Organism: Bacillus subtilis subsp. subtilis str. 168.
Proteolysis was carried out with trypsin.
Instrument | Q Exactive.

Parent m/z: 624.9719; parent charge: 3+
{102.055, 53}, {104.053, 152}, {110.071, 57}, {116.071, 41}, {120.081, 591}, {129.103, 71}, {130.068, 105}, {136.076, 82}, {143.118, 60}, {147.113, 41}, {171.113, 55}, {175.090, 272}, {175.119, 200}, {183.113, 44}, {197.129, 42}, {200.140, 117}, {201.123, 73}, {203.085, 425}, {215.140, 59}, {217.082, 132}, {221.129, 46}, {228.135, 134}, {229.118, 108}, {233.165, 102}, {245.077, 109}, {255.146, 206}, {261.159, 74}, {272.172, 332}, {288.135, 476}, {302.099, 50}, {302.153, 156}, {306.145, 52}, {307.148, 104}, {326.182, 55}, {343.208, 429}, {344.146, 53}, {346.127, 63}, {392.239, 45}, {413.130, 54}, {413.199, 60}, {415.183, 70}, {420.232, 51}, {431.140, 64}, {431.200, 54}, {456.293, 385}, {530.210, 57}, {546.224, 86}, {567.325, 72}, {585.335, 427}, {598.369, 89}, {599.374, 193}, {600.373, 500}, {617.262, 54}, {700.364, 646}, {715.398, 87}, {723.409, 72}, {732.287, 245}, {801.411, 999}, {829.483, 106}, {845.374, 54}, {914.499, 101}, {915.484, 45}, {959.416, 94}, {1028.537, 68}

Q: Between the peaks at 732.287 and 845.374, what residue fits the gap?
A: The spacing comes out at 113.087. That corresponds to leucine or isoleucine (L/I), residue mass 113.084.

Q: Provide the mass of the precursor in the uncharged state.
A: Neutral mass = 3 × (m/z − 1.00728) = 1871.894 Da.

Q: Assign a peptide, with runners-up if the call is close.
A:
* MAVEDADLNITDEIAPR (prob. 99%)

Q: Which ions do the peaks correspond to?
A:
175.119,y1
272.172,y2
343.208,y3
456.293,y4
585.335,y5
700.364,y6
801.411,y7
914.499,y8
1028.537,y9
203.085,b2
302.153,b3
431.200,b4
546.224,b5
617.262,b6
732.287,b7
845.374,b8
959.416,b9
255.146,y2-NH3
326.182,y3-NH3
567.325,y5-H2O
175.090,a2
143.118,int(AV-CO)
171.113,int(AV)
197.129,int(IT-H2O)
200.140,int(LN-CO)
201.123,int(VE-CO)
215.140,int(IT)
217.082,int(TD)
228.135,int(LN)
229.118,int(VE)
245.077,int(ED)
302.099,int(DAD)
344.146,int(VED)
346.127,int(TDE)
415.183,int(AVED)
431.140,int(EDAD)
102.055,immonium E
104.053,immonium M

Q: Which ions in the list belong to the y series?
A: y1, y2, y3, y4, y5, y6, y7, y8 and y9.

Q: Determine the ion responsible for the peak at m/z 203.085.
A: The identity of the m/z 203.085 peak is b2: the first 2 residues (MA), charge 1+.

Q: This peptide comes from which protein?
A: 3-oxoacyl-[acyl-carrier-protein] synthase 2 (fabF, O34340), residues 84 to 100.

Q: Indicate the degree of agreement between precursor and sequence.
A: By calculation the m/z is 624.9718, which means an error of +0.2 ppm.